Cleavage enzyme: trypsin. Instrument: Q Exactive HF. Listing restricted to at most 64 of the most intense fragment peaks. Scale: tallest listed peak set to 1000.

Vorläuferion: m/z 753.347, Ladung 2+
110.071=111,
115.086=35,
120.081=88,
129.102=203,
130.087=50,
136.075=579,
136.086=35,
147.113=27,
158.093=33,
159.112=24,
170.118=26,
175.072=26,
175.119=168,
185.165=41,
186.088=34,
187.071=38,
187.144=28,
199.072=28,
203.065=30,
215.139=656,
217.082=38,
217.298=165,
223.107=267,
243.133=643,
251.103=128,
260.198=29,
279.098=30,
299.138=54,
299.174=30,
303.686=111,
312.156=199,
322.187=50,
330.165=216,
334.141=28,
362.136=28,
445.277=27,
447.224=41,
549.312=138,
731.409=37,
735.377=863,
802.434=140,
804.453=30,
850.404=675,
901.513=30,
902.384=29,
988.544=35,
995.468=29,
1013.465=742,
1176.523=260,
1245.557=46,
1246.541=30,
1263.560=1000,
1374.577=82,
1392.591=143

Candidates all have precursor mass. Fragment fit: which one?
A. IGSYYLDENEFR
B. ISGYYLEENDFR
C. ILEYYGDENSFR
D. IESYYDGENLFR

D (IESYYDGENLFR).

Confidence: confident, 99%
Fragment annotation: 175.12 is y1, 322.19 is y2, 549.31 is y4, 735.38 is y6, 850.40 is y7, 1013.47 is y8, 1176.52 is y9, 1263.56 is y10, 1392.59 is y11, 243.13 is b2, 330.17 is b3, 158.09 is y1-NH3, 1245.56 is y10-H2O, 1246.54 is y10-NH3, 312.16 is b3-H2O, 215.14 is a2, 187.07 is GE internal, 199.07 is ES-H2O internal, 217.08 is ES internal, 223.11 is SY-CO internal, 251.10 is SY internal, 279.10 is YD internal, 120.08 is imm(F), 136.08 is imm(Y)